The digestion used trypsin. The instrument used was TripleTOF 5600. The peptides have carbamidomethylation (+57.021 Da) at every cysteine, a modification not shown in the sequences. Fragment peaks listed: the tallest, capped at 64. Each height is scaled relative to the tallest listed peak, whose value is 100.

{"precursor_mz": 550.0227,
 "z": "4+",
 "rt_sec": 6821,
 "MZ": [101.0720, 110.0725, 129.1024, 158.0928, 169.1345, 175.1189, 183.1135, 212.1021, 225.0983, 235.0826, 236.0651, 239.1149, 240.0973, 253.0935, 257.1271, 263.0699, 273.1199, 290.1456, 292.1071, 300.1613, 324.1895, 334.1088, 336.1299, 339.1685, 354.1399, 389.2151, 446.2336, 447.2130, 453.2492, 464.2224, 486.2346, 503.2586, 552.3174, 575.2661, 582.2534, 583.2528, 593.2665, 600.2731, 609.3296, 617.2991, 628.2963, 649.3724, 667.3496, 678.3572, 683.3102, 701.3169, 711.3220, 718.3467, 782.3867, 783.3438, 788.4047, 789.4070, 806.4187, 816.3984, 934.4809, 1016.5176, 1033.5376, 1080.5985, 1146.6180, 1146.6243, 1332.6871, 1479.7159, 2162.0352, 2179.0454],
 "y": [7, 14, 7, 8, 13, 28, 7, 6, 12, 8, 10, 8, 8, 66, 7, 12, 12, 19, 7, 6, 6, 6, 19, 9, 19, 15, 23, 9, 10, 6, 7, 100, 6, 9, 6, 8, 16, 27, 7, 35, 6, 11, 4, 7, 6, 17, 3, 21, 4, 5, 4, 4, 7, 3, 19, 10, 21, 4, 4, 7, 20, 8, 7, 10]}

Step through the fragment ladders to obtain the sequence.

Charge 4+ and m/z 550.0227 put the neutral mass of the precursor at 2196.062 Da.

y series, C-terminal end first, starting from the mass of water plus a proton (19.018):
y1 175.1189: +156.1011 = R
y2 290.1456: +115.0267 = D
y3 389.2151: +99.0695 = V
y4 446.2336: +57.0185 = G
y5 503.2586: +57.0250 = G
y6 617.2991: +114.0405 = N
y7 718.3467: +101.0476 = T
Intact peptide (MH+) less the final y ion: 1478.72 = a stretch of undetermined residues

With a proton (1.007) as the starting point, the b ladder from the N-terminus reads:
b2 253.0935: +252.0862 = possibly D + H
b3 354.1399: +101.0464 = T
b 678.3572: +324.2173 = a stretch of undetermined residues
b 806.4187: +128.0615 = Q
b 934.4809: +128.0622 = Q
b 1033.5376: +99.0567 = V
b 1146.6243: +113.0867 = L/I
b 1332.6871: +186.0628 = possibly W, or A + D, or E + G
b 1479.7159: +147.0288 = M(+15.99)

These steps get as far as <gap 252.0862>T<gap 324.2173>QQVL<gap 186.0628>M[+15.9949]TNGGVDR, leaving the gaps open. Leu and Ile weigh the same, so both are written L.

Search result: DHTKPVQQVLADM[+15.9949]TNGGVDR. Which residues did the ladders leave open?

252.0862: DH, 252.086 by calculation
324.2173: KPV, 324.216 by calculation
186.0628: AD, 186.064 by calculation
Peptide mass: 2196.059 Da (calculated).

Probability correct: 99%
Labelled peaks: immonium Q at 101.0720; immonium H at 110.0725; y1-NH3 at 158.0928; y1 at 175.1189; a2 at 225.0983; b2-H2O at 235.0826; internal-HT at 239.1149; b2 at 253.0935; internal-DM[+15.9949] at 263.0699; y2-NH3 at 273.1199; y2 at 290.1456; internal-ADM[+15.9949] at 334.1088; b3-H2O at 336.1299; b3 at 354.1399; y3 at 389.2151; y4 at 446.2336; b4-H2O at 464.2224; y5-NH3 at 486.2346; y5 at 503.2586; internal-PVQQV at 552.3174; y6-NH3 at 600.2731; b11++ at 609.3296; y6 at 617.2991; b6 at 678.3572; y7-NH3 at 701.3169; y7 at 718.3467; b14-NH3++ at 782.3867; b7-H2O at 788.4047; b7 at 806.4187; b8 at 934.4809; b9-NH3 at 1016.5176; b9 at 1033.5376; b10 at 1146.6243; b12 at 1332.6871; b13 at 1479.7159